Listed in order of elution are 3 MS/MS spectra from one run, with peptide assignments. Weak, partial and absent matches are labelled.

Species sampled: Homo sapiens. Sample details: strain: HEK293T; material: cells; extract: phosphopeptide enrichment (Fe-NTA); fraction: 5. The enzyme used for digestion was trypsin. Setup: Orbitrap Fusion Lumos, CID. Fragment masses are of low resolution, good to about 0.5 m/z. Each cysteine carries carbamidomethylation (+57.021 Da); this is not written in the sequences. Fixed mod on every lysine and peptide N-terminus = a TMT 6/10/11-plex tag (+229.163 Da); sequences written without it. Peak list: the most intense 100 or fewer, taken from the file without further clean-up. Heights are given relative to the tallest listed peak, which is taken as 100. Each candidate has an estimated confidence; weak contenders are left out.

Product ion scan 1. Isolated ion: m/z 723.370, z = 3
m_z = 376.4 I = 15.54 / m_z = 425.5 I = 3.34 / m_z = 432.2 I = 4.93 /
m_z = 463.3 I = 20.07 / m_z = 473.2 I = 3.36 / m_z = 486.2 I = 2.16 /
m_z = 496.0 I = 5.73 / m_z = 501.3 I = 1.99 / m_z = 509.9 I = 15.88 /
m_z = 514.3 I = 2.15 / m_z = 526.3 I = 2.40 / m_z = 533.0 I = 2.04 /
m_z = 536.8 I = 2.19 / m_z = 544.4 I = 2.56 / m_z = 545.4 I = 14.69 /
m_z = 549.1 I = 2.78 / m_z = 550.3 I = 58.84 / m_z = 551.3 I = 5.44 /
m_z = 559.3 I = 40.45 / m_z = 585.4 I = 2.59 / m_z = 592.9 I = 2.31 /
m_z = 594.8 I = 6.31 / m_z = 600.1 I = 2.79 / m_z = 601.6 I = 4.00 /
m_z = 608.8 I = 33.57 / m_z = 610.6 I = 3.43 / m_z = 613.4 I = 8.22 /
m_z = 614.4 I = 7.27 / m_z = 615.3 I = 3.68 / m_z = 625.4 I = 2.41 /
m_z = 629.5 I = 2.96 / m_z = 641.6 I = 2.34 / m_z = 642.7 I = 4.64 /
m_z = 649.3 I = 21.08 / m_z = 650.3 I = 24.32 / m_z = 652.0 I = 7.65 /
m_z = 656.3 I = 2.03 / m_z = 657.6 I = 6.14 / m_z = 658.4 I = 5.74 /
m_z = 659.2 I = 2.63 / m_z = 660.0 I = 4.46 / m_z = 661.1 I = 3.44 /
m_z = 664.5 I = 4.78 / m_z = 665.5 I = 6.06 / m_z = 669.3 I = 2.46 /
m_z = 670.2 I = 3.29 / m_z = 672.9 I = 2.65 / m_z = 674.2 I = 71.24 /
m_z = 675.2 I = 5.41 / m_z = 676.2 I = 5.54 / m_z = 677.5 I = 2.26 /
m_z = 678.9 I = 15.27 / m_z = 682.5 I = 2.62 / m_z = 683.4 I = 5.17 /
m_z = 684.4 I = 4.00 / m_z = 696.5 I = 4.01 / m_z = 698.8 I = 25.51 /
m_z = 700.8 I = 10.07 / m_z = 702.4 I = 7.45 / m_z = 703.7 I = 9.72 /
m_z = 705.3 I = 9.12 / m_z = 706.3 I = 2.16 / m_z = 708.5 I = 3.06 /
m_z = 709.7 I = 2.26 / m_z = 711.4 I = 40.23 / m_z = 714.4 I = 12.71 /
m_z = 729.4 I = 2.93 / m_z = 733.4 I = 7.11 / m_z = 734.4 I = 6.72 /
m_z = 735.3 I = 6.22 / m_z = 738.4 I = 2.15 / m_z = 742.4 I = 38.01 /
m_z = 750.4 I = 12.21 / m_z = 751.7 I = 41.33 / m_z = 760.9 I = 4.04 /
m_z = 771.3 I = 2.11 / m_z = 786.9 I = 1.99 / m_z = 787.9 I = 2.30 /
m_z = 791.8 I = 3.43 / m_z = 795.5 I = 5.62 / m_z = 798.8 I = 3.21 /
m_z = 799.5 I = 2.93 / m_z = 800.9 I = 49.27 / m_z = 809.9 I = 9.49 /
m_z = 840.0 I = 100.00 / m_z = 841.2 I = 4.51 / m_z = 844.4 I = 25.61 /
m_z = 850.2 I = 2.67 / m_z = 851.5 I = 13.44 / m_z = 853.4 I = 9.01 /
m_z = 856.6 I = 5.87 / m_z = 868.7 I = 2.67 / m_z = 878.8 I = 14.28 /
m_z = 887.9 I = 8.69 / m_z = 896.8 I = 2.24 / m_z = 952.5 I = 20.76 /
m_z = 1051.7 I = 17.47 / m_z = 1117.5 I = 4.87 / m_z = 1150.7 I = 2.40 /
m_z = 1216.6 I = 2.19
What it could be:
1. SDNHS[+79.9663]PAVVTTTVSSK - high, 99%
Labelled peaks: y1 376.4; b2 432.2; y2 463.3; b7²⁺ 509.9; y3 550.3; y3+i 551.3; b8²⁺ 559.3; b9²⁺ 608.8; y4 649.3; b10-H2O²⁺ 650.3; b4 683.4; b11-H2O²⁺ 700.8; b12-H3PO4²⁺ 711.4; y5 750.4; b13-H2O²⁺ 800.9; b13²⁺ 809.9; b14-H2O²⁺ 844.4; b5 850.2; y6 851.5; b14²⁺ 853.4; b15-H2O²⁺ 887.9; y7 952.5; y8 1051.7; b8 1117.5; y9 1150.7; b9 1216.6

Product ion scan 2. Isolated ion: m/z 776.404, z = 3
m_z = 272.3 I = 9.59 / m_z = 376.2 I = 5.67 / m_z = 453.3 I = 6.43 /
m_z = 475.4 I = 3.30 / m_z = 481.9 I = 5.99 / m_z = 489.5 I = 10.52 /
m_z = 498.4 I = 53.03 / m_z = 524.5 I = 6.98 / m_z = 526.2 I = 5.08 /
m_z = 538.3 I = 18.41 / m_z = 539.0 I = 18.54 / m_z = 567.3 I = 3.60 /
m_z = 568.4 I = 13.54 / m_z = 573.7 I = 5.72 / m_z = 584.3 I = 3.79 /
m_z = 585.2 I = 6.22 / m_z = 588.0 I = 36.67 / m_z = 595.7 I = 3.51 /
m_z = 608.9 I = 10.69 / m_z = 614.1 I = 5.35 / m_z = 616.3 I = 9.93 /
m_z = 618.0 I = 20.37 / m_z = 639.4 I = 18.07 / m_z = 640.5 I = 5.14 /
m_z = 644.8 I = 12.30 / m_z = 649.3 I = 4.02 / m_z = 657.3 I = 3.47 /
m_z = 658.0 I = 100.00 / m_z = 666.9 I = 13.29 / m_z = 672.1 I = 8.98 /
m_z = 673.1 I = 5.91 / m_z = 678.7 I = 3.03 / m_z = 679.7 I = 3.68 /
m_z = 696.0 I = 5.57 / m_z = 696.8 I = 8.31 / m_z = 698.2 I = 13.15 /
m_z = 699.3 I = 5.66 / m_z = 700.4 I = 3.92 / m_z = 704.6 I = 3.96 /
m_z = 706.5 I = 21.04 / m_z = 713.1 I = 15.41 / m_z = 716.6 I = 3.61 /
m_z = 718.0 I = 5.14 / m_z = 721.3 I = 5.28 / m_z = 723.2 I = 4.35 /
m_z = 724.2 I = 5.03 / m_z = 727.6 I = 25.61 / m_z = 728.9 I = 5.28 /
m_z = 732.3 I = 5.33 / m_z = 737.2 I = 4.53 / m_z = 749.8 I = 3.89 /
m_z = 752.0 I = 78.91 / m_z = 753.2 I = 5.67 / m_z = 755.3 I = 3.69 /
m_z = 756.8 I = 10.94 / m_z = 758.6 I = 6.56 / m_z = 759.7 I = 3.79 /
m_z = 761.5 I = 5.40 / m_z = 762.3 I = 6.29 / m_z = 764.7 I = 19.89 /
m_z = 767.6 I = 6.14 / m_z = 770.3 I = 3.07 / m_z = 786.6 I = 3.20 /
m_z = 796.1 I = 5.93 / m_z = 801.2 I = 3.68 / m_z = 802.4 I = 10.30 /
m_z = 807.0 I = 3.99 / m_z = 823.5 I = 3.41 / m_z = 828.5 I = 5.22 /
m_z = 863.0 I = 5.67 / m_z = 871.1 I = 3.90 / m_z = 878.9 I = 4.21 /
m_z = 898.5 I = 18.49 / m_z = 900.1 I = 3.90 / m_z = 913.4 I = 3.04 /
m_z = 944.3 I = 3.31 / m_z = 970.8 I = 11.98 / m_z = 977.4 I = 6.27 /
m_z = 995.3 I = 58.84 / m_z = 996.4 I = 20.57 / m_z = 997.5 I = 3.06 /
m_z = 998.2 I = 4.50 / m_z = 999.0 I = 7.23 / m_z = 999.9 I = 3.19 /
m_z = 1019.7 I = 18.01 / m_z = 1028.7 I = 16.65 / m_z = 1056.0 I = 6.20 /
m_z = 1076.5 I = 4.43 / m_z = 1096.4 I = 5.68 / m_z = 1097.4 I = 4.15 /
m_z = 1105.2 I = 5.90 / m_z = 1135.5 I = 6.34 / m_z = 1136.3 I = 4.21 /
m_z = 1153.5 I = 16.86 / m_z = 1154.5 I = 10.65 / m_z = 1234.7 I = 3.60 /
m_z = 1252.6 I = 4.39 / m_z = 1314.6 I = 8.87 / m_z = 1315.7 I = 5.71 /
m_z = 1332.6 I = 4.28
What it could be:
1. RAS[+79.9663]LPAGLVGTPPESPSEPR - high, 99%
Labelled peaks: y2 272.3; b8-H3PO4²⁺ 489.5; y9²⁺ 498.4; b3-H3PO4 526.2; b8²⁺ 538.3; b9-H3PO4²⁺ 539.0; y11-H2O²⁺ or y5-NH3 568.4; y5 585.2; b9²⁺ 588.0; b10²⁺ 616.3; b11-H3PO4²⁺ or y12-H2O²⁺ 618.0; b4-H3PO4 639.4; b4-H3PO4+i 640.5; b11-H2O²⁺ 658.0; b11²⁺ or b12-H3PO4²⁺ 666.9; y6 672.1; b12-H2O²⁺ 706.5; y16²⁺ 796.1; y7 801.2; b14²⁺ 828.5; y8 898.5; y9 995.3; y9+i 996.4; b18-H2O²⁺ 1019.7; b18²⁺ 1028.7; y10 1096.4; y10+i 1097.4; y11 1153.5; y11+i 1154.5; y12 1252.6; b11-H2O 1314.6; b11 1332.6

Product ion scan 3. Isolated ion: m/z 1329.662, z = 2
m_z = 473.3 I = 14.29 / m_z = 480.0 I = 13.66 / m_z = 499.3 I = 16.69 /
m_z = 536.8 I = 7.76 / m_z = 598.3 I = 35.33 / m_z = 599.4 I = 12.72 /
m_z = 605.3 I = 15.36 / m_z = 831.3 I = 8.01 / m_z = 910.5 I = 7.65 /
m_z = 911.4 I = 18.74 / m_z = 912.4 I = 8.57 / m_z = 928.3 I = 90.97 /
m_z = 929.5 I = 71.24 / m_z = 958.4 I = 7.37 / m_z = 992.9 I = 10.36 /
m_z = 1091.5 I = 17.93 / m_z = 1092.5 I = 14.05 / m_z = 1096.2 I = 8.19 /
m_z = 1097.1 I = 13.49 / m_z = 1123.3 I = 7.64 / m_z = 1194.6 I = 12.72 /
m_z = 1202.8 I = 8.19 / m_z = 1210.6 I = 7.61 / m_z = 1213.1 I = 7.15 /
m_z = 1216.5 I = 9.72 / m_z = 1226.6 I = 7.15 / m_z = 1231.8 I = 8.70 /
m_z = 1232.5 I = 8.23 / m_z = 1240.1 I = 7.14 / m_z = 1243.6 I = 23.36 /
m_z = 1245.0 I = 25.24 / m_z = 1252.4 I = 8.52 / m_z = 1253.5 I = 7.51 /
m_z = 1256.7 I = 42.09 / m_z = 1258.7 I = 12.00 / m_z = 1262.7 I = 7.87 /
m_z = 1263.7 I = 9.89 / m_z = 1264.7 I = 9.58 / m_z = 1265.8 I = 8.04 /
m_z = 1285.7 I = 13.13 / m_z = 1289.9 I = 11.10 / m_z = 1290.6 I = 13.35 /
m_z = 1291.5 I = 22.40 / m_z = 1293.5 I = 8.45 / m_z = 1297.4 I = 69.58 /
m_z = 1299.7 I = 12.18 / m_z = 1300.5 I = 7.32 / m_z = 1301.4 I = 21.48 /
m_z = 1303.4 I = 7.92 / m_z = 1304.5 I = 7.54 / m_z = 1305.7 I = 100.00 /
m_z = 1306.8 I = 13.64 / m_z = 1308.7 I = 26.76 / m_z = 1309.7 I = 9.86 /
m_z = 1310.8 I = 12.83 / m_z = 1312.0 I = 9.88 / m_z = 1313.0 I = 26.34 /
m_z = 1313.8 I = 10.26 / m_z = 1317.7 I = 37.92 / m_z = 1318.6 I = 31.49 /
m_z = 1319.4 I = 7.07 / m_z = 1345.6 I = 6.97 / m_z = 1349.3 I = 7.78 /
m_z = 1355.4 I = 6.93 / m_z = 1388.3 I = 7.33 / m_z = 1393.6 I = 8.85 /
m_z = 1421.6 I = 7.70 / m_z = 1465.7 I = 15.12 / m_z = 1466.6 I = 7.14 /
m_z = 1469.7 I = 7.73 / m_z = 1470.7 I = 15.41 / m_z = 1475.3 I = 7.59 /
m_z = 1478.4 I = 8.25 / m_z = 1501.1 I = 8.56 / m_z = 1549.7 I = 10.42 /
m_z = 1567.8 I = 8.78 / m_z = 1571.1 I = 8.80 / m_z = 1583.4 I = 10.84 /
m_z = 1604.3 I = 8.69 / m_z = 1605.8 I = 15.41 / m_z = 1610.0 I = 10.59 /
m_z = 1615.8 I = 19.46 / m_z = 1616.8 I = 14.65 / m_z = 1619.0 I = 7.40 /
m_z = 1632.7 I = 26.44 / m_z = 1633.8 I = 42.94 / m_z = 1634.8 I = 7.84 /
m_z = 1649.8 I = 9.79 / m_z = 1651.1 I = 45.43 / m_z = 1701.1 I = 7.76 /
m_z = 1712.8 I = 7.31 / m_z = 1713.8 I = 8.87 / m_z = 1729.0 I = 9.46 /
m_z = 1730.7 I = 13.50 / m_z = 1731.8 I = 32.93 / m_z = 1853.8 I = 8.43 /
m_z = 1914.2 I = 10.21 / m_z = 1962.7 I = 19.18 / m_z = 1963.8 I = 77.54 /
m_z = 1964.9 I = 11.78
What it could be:
1. TVS[+79.9663]VPSEGQFPEYPPEGATK - low, 55%
2. T[+79.9663]VSVPSEGQFPEYPPEGATK - very low, 25%
3. TVSVPS[+79.9663]EGQFPEYPPEGATK - very low, 5%
These differ only in where the modification sits.
Labelled peaks (best match): b3-H3PO4 499.3; b4-H3PO4 598.3; b4-H3PO4+i 599.4; y4 605.3; y6 831.3; y7-H2O 910.5; b7-H3PO4 or y7-NH3 911.4; y7 928.3; y8 1091.5; y8+i 1092.5; b9 1194.6; b10-H3PO4 1243.6; y10 1317.7; y10+i 1318.6; b11-NH3 1421.6; b12-H3PO4 1469.7; b13-H3PO4 or y13-NH3 1632.7; y13 1649.8; b13-H2O 1712.8; b13 1730.7; y16 1962.7